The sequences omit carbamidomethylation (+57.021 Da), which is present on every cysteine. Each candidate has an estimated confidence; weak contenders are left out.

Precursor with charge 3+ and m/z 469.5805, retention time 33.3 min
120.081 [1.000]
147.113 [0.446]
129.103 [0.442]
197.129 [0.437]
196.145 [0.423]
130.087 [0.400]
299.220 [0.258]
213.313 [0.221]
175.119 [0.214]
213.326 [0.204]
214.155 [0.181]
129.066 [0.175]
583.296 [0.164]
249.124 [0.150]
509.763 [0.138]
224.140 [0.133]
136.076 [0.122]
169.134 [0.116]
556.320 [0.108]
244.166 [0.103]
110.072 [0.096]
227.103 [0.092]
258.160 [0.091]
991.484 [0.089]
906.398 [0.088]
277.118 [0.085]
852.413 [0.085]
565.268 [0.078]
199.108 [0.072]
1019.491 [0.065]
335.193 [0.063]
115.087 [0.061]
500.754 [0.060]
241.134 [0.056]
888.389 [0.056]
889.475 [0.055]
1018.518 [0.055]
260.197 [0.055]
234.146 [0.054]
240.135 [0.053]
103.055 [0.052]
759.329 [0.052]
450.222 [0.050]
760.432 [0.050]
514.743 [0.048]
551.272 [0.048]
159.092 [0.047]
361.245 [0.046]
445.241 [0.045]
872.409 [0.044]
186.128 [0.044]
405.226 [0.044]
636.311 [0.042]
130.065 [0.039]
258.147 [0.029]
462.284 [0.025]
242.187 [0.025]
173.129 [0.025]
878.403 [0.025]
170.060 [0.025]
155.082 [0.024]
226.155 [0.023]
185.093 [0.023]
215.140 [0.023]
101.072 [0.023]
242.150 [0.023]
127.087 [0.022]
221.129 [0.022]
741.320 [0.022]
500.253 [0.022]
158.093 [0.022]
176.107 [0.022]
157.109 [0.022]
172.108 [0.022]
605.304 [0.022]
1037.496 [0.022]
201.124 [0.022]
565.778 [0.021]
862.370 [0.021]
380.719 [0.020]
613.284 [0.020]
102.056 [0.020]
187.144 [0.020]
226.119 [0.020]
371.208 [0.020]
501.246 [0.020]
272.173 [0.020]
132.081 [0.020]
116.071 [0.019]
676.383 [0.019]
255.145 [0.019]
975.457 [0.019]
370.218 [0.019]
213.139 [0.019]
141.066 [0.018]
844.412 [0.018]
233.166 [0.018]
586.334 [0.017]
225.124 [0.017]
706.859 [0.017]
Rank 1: QIFEENRETLK, probability 0.99
Molecular formula: C61H99N17O21
Theoretical neutral mass: 1405.7201 Da
Precursor mass error: -0.3 ppm
Cleavages seen: 7 of 10
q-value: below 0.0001
Protein: Transmembrane protein 208 (TMEM208, Q9BTX3)
Position in protein: 14-24
Organism: Homo sapiens
Measured neutral mass: 1405.720 Da
Residues whose order the peaks leave open: Q1-I2, N6-E8
Peaks accounted for: {"147.113": "y1 +K", "260.197": "y2 +L", "361.245": "y3 +T", "760.432": "y6 +NRE", "380.719": "y6++", "889.475": "y7 +E", "445.241": "y7++", "1018.518": "y8 +E", "509.763": "y8++", "583.296": "y9++ +F", "242.150": "b2 +QI", "129.103": "y1-H2O", "130.087": "y1-NH3", "242.187": "y2-H2O", "500.754": "y8-H2O++", "501.246": "y8-NH3++", "224.140": "b2-H2O", "225.124": "b2-NH3", "371.208": "b3-H2O", "500.253": "b4-H2O", "450.222": "b7-H2O++", "514.743": "b8-H2O++", "565.268": "b9-H2O++", "101.072": "a1", "214.155": "a2", "102.056": "imm. E", "120.081": "imm. F"}

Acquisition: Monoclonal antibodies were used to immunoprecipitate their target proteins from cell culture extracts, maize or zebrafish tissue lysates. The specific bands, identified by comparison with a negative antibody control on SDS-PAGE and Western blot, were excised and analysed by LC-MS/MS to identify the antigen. Experimental condition: material: SDS-PAGE gel band of immunoprecipitate; treatment: immunoprecipitation with monoclonal antibody; extract: antibody pull-down, in-gel digest. The sample was digested using trypsin. Fragmentation technique: HCD.